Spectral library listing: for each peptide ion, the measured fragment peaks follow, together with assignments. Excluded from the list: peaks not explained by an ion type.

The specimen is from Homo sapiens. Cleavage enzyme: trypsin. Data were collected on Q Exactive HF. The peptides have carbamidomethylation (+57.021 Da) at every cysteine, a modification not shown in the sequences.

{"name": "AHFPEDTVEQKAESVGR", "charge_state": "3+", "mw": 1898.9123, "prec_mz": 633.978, "mzs": [209.104,356.171,772.872,618.317,418.240,846.410,175.119,1003.505,874.478,547.281,763.870,659.824], "intensities": [100.0,35.6,34.5,32.2,14.2,12.7,11.3,11.2,10.5,9.9,9.6,9.3], "assignment": ["b2","b3","y14^2","y6","y4","y15^2","y1","y9","y8","y5","y14-H2O^2","y12^2"]}
Match confidence: 99%

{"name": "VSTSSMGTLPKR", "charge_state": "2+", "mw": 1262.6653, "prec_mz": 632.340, "mzs": [671.420,889.492,976.521,802.462,400.268,1077.575,175.119,1164.597,159.113,187.108,582.805,539.288,270.144,488.766,614.398,513.351,169.097,530.280,445.250,401.733,871.476,357.176,104.053], "intensities": [100.0,67.9,60.5,58.6,50.4,39.2,33.6,30.2,27.0,25.6,23.4,22.9,22.7,22.2,17.1,16.7,14.9,13.4,8.3,4.6,4.5,4.4,4.4], "assignment": ["y6","y8","y9","y7","y3","y10","y1","y11","a2","b2","y11^2","y10^2","b3-H2O","y9^2","y5","y4","b2-H2O","y10-H2O^2","y8^2","y7^2","y8-H2O","b4-H2O","immonium M"]}
Match confidence: 99%

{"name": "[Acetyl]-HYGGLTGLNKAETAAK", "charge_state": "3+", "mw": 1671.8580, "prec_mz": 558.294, "mzs": [129.102,152.082,147.113,130.086,590.313,218.150,325.130,343.140,110.072,832.450,728.332,718.404,356.229,519.282,570.265,710.325,665.866,841.413,390.234,457.183,136.076,180.076,289.186,278.115,955.450,327.156,359.708,416.728], "intensities": [100.0,49.5,37.4,31.7,24.7,20.7,18.0,16.6,15.1,15.1,15.0,14.9,7.7,7.6,7.4,7.3,6.7,6.6,6.3,6.3,6.1,5.4,5.0,4.3,4.2,3.9,3.9,3.7], "assignment": ["y1-H2O","a1","y1","y1-NH3","y6","y2","b2-H2O","b2","immonium H","y8","b7","y7","internal LNK","y5","b5","b7-H2O","y14^2","b8","y4","b4","immonium Y","b1","y3","internal YGG","b9","b6-H2O^2","y7^2","y8^2"]}
Match confidence: 85%